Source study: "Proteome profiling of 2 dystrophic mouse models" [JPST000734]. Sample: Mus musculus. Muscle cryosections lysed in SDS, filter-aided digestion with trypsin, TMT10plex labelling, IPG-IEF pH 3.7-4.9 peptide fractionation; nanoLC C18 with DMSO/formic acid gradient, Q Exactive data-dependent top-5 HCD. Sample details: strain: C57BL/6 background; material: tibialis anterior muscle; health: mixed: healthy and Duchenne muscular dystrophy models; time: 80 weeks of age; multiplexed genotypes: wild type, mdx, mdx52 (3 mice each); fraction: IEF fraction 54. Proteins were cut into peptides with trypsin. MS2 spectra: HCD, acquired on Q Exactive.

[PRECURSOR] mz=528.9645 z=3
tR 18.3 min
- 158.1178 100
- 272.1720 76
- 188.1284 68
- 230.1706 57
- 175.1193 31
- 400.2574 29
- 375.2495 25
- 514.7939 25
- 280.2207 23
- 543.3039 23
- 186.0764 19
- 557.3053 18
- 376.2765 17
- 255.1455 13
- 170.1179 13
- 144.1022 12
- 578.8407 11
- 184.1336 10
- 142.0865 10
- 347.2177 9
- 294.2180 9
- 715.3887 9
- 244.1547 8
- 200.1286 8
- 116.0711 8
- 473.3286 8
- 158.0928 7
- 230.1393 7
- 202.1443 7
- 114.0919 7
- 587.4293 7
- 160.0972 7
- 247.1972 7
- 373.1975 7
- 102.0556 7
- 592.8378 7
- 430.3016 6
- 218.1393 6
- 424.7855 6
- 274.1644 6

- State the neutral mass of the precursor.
  Using (m/z − 1.00728) × 3, the mass is 1583.872 Da.

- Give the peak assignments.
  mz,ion
175.1193,y1 +R
272.1720,y2 +P
557.3053,y5 +GVE
587.4293,b1 +(tmt)-K(tmt)
294.2180,b1(2+)
400.2574,b3(2+) +PD
514.7939,b5(2+) +ND
543.3039,b6(2+) +G
592.8378,b7(2+) +V
158.0928,y1-NH3
255.1455,y2-NH3
102.0556,imm(E)
230.1706,intact tag

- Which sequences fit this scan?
  (tmt)-K(tmt)PDNDGVEPR (99%)

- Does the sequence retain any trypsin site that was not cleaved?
  Zero missed sites.

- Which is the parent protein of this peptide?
  Coiled-coil domain-containing protein 97 (Ccdc97, Q9DBT3), residues 13 to 22.

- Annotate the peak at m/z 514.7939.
  That's b5(2+) at m/z 514.7939, in other words the first 5 residues (KPDND), charge 2+.

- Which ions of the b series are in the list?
  b1, b3, b5, b6 and b7.